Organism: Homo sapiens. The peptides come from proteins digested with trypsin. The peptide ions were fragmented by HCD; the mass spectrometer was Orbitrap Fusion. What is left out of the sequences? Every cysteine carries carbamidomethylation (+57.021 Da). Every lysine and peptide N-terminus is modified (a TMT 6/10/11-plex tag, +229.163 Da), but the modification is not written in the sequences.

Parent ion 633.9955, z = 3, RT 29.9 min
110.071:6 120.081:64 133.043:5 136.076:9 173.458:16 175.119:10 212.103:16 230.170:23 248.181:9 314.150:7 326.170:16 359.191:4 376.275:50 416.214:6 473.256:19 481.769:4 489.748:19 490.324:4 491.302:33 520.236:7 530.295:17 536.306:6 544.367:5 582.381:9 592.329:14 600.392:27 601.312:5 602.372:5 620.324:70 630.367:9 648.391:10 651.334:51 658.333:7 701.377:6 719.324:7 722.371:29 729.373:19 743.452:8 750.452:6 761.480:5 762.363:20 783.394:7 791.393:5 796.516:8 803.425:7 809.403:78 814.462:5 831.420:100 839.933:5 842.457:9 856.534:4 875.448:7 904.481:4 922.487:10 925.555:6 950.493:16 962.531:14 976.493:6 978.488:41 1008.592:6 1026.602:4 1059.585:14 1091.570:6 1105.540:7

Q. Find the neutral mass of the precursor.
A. Taking the proton mass 1.00728 off the m/z and then multiplying by 3 gives 1898.965 Da.

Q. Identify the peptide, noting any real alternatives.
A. ENFPNFLSACDK
P(correct): 99%
Runners-up: none found

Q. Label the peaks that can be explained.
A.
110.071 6 unknown
120.081 64 F immonium
133.043 5 C(cam) immonium
136.076 9 unknown
173.458 16 unknown
175.119 10 unknown
212.103 16 int PN
230.170 23 cleaved tag
248.181 9 unknown
314.150 7 unknown
326.170 16 y3^2+
359.191 4 unknown
376.275 50 y1
416.214 6 unknown
473.256 19 b2
481.769 4 unknown
489.748 19 unknown
490.324 4 unknown
491.302 33 y2
520.236 7 unknown
530.295 17 unknown
536.306 6 unknown
544.367 5 unknown
582.381 9 unknown
592.329 14 a3
600.392 27 unknown
601.312 5 unknown
602.372 5 unknown
620.324 70 b3
630.367 9 unknown
648.391 10 unknown
651.334 51 y3
658.333 7 unknown
701.377 6 unknown
719.324 7 unknown
722.371 29 y4
729.373 19 unknown
743.452 8 unknown
750.452 6 unknown
761.480 5 unknown
762.363 20 unknown
783.394 7 unknown
791.393 5 y5-H2O
796.516 8 unknown
803.425 7 a5
809.403 78 y5
814.462 5 unknown
831.420 100 b5
839.933 5 unknown
842.457 9 unknown
856.534 4 unknown
875.448 7 unknown
904.481 4 y6-H2O
922.487 10 y6
925.555 6 unknown
950.493 16 parent^2+
962.531 14 unknown
976.493 6 unknown
978.488 41 b6
1008.592 6 unknown
1026.602 4 unknown
1059.585 14 unknown
1091.570 6 b7
1105.540 7 unknown